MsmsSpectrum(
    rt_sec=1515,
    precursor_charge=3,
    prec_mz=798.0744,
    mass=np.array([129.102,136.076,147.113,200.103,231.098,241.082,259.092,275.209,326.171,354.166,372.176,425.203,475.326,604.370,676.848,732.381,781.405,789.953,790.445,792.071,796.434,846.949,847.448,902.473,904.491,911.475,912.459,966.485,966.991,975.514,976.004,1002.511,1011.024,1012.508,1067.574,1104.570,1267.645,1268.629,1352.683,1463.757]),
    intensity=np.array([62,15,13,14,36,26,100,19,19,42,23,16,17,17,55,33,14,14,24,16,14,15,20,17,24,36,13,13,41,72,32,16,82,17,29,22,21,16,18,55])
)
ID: EEIAQETKPVYEANWESIKK
Confidence: 99%
Precursor mass error: +2.3 ppm | Matched intensity: 75% | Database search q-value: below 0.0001 | From protein: alpha-L-fucosidase (Celly_0442, F0R9F5) | Protein positions: 29-48 | Order not fixed by the main ion series: A4-Q5, P9-V10, E12-A13, S17-I18
Peak assignments:
mz,ion
259.092,b2+
1011.024,y17++
129.102,y1-H2O+
1463.757,y12+
354.166,b3-H2O+
966.991,y16-NH3++
911.475,y15++
231.098,a2+
732.381,y12++
1067.574,y18++
241.082,b2-H2O+
904.491,y7+
790.445,y6+
372.176,b3+
1104.570,y9+
1267.645,y10+
847.448,y14++ 13C
275.209,y2+
604.370,y5+
475.326,y4+
902.473,y15-H2O++
425.203,b4-H2O+
792.071,p-H2O+++
1002.511,y17-NH3++
136.076,imm(Y)
846.949,y14++
796.434,y13++
200.103,int. AQ
147.113,y1+

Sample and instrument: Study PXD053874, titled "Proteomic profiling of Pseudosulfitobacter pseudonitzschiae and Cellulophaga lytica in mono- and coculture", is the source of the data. Organisms in this study: Cellulophaga lytica and Pseudosulfitobacter pseudonitzschiae. The sample: material: cells from agar colonies; medium: RMAR agar (1.2% agar). For digestion, trypsin was used. Instrument: Orbitrap Exploris 480, HCD.